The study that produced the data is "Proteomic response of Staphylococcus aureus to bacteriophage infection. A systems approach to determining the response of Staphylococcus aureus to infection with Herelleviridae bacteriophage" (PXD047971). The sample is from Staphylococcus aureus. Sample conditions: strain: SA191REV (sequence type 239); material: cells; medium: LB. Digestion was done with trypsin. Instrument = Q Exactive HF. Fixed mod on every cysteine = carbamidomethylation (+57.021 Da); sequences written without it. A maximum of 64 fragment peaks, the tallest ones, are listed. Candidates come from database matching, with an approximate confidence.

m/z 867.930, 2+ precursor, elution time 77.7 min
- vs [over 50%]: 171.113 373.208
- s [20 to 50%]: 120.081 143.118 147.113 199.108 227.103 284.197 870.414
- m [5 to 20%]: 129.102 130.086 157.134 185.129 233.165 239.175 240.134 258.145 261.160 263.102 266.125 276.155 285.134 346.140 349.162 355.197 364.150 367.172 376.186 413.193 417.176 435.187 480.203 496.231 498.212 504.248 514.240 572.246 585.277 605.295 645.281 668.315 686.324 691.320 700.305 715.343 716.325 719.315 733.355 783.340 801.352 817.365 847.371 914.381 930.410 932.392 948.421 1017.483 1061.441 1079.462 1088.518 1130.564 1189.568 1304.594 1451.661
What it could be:
* VAIFDTAFHQTMPEK, probability 0.99
Molecular formula: C79H119N19O23S; Intensity explained: 79%; Bond coverage: 13 of 14; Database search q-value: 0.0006; Peptide ends: one end was not made by the enzyme; Residues whose order the peaks leave open: V1-A2
Fragment matches: F immonium (120.08), y1-H2O (129.10), y1-NH3 (130.09), a2 (143.12), y1 (147.11), int. AI-CO (157.13), b2 (171.11), int. AI (185.13), int. PE-CO (199.11), int. PE (227.10), int. IF-CO (233.17), y2-H2O (258.15), int. IF (261.16), int. FD (263.10), int. HQ (266.13), y2 (276.16), b3 (284.20), int. FH (285.13), int. FDT-H2O (346.14), int. HQT-H2O (349.16), y3-H2O (355.20), int. FDT (364.15), int. HQT (367.17), y3 (373.21), int. IFD (376.19), int. FHQ (413.19), int. FDTA (435.19), int. HQTM (498.21), y4 (504.25), int. FHQT (514.24), y5 (605.30), y6-H2O (715.34), y6-NH3 (716.33), y6 (733.36), y7 (870.41), y8 (1017.48), y9 (1088.52), b10 (1130.56), y10 (1189.57), y11 (1304.59), y12 (1451.66)